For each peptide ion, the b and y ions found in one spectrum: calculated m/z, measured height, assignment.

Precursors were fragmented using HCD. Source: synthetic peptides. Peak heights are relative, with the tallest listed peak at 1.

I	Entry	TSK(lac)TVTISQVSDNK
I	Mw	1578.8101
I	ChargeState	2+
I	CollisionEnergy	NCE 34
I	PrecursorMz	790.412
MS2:
peak 147.113 / 0.462 "y1"
peak 261.156 / 0.569 "y2"
peak 389.203 / 0.494 "b3"
peak 463.215 / 1.000 "y4"
peak 562.283 / 0.308 "y5"
peak 777.374 / 0.767 "y7"
peak 991.505 / 0.952 "y9"

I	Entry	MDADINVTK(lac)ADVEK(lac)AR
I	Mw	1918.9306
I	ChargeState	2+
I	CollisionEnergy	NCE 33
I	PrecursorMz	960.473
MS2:
peak 175.119 / 0.583 "y1"
peak 247.075 / 0.277 "b2"
peak 433.139 / 0.554 "b4"
peak 446.272 / 0.127 "y3"
peak 674.383 / 0.387 "y5"
peak 789.410 / 0.185 "y6"
peak 860.447 / 0.396 "y7"
peak 1060.563 / 0.270 "y8"
peak 1161.611 / 1.000 "y9"
peak 1260.679 / 0.186 "y10"
peak 1374.722 / 0.555 "y11"

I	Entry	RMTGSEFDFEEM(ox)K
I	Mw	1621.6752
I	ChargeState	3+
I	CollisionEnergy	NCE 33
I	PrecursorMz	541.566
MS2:
peak 147.113 / 0.103 "y1"
peak 212.099 / 0.011 "y3(2+)"
peak 288.149 / 0.030 "b2"
peak 294.148 / 0.158 "y2"
peak 350.155 / 0.034 "y5(2+)"
peak 389.197 / 0.037 "b3"
peak 405.184 / 0.104 "b7(2+)"
peak 423.191 / 0.093 "y3"
peak 446.218 / 0.138 "b4"
peak 533.250 / 0.250 "b5"
peak 552.233 / 0.222 "y4"
peak 662.293 / 1.000 "b6"
peak 699.302 / 0.265 "y5"
peak 809.361 / 0.082 "b7"
peak 814.329 / 0.233 "y6"
peak 924.388 / 0.280 "b8"
peak 961.397 / 0.059 "y7"
peak 1071.456 / 0.015 "b9"

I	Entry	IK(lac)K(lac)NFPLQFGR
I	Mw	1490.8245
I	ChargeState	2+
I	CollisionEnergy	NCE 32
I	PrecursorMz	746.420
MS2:
peak 175.119 / 0.148 "y1"
peak 232.140 / 0.200 "y2"
peak 314.207 / 0.586 "b2"
peak 379.209 / 0.276 "y3"
peak 432.740 / 0.005 "y7(2+)"
peak 489.761 / 0.008 "y8(2+)"
peak 507.267 / 0.151 "y4"
peak 514.324 / 0.246 "b3"
peak 620.352 / 0.051 "y5"
peak 628.366 / 0.054 "b4"
peak 689.878 / 0.046 "y10(2+)"
peak 717.404 / 0.855 "y6"
peak 775.435 / 0.146 "b5"
peak 864.473 / 0.379 "y7"
peak 978.516 / 0.681 "y8"
peak 985.572 / 0.008 "b7"
peak 1178.632 / 1.000 "y9"
peak 1378.748 / 0.028 "y10"

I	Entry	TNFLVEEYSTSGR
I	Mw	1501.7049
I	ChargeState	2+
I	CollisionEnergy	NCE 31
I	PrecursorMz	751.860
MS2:
peak 175.119 / 0.124 "y1"
peak 216.098 / 0.052 "b2"
peak 232.140 / 1.000 "y2"
peak 363.166 / 0.042 "b3"
peak 507.252 / 0.022 "y5"
peak 570.780 / 0.021 "y10(2+)"
peak 575.319 / 0.005 "b5"
peak 644.314 / 0.002 "y11(2+)"
peak 670.315 / 0.029 "y6"
peak 704.361 / 0.004 "b6"
peak 799.358 / 0.018 "y7"
peak 928.401 / 0.056 "y8"
peak 1027.469 / 0.066 "y9"
peak 1140.553 / 0.010 "y10"
peak 1287.622 / 0.007 "y11"
peak 1401.664 / 0.002 "y12"

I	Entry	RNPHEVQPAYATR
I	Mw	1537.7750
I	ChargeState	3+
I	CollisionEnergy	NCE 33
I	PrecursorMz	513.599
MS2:
peak 175.119 / 0.045 "y1"
peak 253.135 / 0.247 "b4(2+)"
peak 271.151 / 0.053 "b2"
peak 317.656 / 0.919 "b5(2+)"
peak 339.682 / 0.127 "y6(2+)"
peak 347.204 / 0.068 "y3"
peak 367.191 / 0.304 "b6(2+)"
peak 431.220 / 0.214 "b7(2+)"
peak 505.263 / 0.229 "b4"
peak 510.267 / 0.142 "y4"
peak 581.304 / 0.163 "y5"
peak 634.306 / 0.269 "b5"
peak 678.357 / 1.000 "y6"
peak 733.374 / 0.204 "b6"
peak 806.416 / 0.149 "y7"
peak 861.433 / 0.093 "b7"
peak 905.484 / 0.086 "y8"